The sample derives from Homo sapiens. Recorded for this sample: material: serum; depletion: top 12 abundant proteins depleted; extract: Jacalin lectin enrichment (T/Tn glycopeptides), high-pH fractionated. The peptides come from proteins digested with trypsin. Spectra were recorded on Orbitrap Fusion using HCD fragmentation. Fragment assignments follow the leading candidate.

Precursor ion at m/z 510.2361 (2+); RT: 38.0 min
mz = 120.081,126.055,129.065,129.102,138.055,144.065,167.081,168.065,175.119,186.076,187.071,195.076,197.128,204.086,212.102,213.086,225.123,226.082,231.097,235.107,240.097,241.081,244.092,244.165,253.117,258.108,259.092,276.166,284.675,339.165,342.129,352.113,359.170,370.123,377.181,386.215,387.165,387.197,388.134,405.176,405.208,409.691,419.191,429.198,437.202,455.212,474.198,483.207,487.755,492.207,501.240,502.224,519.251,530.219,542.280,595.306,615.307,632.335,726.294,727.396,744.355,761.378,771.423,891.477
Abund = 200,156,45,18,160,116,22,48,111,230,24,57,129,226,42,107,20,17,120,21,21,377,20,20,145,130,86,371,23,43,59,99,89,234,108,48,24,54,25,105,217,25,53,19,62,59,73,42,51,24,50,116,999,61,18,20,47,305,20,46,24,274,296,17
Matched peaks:
175.119: y1 +R
276.166: y2 +T
405.208: y3 +E
519.251: y4 +N
632.335: y5 +I
761.378: y6 +E
259.092: b2 +EE
388.134: b3 +E
387.197: y3-H2O
501.240: y4-H2O
502.224: y4-NH3
615.307: y5-NH3
744.355: y6-NH3
437.202: y7-NH3^2
241.081: b2-H2O
370.123: b3-H2O
483.207: b4-H2O
726.294: b6-H2O
231.097: a2
226.082: internal NE-H2O
244.092: internal NE
Interpretation: EEEINETR
Chance of being right: 0.99
PTMs: none; Chemical formula: C40H66N12O19; Bond coverage: 6 of 7; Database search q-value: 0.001; Taxon: Homo sapiens